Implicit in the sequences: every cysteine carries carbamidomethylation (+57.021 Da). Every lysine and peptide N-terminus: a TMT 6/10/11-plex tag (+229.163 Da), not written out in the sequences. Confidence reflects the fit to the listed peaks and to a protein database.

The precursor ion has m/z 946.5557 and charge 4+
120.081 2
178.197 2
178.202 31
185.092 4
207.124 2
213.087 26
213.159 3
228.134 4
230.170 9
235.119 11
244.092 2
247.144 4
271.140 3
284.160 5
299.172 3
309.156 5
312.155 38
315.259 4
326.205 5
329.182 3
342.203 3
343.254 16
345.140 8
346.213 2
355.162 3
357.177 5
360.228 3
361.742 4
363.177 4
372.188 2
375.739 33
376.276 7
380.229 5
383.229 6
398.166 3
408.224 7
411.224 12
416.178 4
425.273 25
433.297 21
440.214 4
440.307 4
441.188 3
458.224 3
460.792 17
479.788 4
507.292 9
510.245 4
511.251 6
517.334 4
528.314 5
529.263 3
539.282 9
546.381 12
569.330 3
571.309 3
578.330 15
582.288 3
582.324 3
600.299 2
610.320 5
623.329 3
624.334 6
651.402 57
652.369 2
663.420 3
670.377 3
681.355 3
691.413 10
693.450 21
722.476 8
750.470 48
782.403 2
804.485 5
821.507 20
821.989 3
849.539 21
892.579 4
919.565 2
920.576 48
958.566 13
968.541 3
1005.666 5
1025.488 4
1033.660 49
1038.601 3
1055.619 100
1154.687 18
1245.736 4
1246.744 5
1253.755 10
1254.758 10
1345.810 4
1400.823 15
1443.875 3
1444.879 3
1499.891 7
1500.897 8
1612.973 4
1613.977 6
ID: LPPNVVAIPDVVQAATGADILVFVVPHQFIGK (99%)
Elemental formula: C173[13C]8H290N40[15N]2O45
Matched intensity: 78%
Backbone bonds with an ion: 21 of 31
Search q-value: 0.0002
From protein: Glycerol-3-phosphate dehydrogenase [NAD(+)], cytoplasmic (Gpd1, P13707)
Organism: Mus musculus
Measured neutral mass: 3782.194 Da
Peak assignments: 120.081: immonium F, 185.092: int PD-CO, 207.124: int PH-CO, 213.087: int PD, 213.159: int LV, 228.134: int VQ, 230.170: whole tag, 235.119: int PH, 244.092: int GAD, 247.144: int VF, 271.140: int QAA, 299.172: int VQA, 309.156: int PPN, 312.155: int PDV, 315.259: a1, 342.203: int DIL, 343.254: b1, 345.140: int TGAD, 346.213: int VFV, 357.177: int GADI, 360.228: int LVF, 363.177: int PHQ, 372.188: int QAAT, 376.276: y1, 408.224: int PPNV, 411.224: int PDVV, 433.297: y2, 440.307: b2, 479.788: y6++, 507.292: int PPNVV, 510.245: int PHQF, 528.314: y7++, 539.282: int PDVVQ, 546.381: y3, 569.330: y8-NH3++, 578.330: int PPNVVA, 610.320: int PDVVQA, 623.329: int PHQFI, 651.402: b4, 693.450: y4, 722.476: a5, 750.470: b5, 804.485: y5-NH3, 821.507: y5, 849.539: b6, 892.579: a7, 920.576: b7, 958.566: y6, 1005.666: a8, 1033.660: b8, 1038.601: y7-NH3, 1055.619: y7, 1154.687: y8, 1245.736: b10, 1246.744: b10 13C, 1253.755: y9, 1254.758: y9 13C, 1400.823: y10, 1443.875: b12, 1444.879: b12 13C, 1499.891: y11, 1500.897: y11 13C, 1612.973: y12, 1613.977: y12 13C

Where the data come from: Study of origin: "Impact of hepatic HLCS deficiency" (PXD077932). The sample was prepared from Mus musculus. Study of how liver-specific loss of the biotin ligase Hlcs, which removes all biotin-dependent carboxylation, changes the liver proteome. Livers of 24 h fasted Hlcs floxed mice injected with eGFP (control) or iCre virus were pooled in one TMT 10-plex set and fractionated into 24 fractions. Recorded for this sample: run type: fraction series; material: liver; genotype: Hlcs floxed; time: 24 h fasted; tmt mix: eGFP-injected control and iCre-injected Hlcs liver knockout; fraction: 12. Digestion protease: trypsin. Setup: Orbitrap Fusion Lumos, HCD.